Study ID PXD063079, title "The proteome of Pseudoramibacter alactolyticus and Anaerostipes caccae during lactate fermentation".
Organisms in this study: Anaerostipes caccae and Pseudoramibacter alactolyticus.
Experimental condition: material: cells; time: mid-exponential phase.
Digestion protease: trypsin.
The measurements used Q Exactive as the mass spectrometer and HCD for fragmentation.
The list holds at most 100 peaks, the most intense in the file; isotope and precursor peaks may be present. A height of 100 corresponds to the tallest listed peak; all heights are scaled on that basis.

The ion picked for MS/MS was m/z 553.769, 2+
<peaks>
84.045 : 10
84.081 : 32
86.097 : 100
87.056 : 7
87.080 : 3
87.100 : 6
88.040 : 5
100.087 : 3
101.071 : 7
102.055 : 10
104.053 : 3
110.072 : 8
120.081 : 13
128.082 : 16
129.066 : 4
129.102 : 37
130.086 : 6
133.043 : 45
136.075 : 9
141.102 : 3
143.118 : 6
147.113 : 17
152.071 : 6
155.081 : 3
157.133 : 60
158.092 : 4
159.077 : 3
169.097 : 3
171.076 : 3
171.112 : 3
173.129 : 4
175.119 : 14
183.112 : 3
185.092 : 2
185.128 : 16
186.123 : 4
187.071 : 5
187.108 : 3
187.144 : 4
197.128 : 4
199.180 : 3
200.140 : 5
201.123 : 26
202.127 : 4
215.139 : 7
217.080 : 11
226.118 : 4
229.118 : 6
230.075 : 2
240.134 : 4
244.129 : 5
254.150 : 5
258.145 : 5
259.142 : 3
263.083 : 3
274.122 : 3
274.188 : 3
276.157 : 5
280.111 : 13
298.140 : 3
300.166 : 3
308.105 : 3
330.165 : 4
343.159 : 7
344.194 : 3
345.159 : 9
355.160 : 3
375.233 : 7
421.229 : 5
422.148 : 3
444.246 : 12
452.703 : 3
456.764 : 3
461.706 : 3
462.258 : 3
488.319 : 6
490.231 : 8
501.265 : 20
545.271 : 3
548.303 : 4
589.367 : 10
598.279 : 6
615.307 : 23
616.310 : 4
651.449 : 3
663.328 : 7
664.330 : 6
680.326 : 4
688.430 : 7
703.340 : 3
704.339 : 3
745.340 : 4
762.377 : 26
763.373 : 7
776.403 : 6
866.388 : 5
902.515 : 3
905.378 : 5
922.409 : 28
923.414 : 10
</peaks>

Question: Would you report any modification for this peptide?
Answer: Yes, specifically carbamidomethylation on C3.

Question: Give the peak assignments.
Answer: 84.05 E-H2O immonium; 84.08 K-NH3 immonium; 86.10 L/I immonium; 87.06 N immonium; 87.10 L/I immonium 13C; 102.06 E immonium; 120.08 F immonium; 129.10 y1-H2O; 130.09 y1-NH3; 133.04 C(cam) immonium; 141.10 int. PA-CO; 147.11 y1; 155.08 int. GP; 157.13 a2; 169.10 int. PA; 185.13 b2; 226.12 int. GPA; 258.15 y2-H2O; 274.12 int. LC(+57.02); 276.16 y2; 280.11 int. C(+57.02)F-CO; 298.14 int. PAE; 308.11 int. C(+57.02)F; 330.17 y3-NH3; 345.16 b3; 355.16 int. GPAE; 422.15 int. C(+57.02)FN; 444.25 y4; 452.70 y8-H2O(2+); 461.71 y8(2+); 501.27 y5; 598.28 y6-NH3; 615.31 y6; 616.31 y6 13C; 762.38 y7; 763.37 y7 13C; 905.38 y8-NH3; 922.41 y8; 923.41 y8 13C

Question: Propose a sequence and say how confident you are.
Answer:
1. ALC(+57.02)FNGPAEK (99%)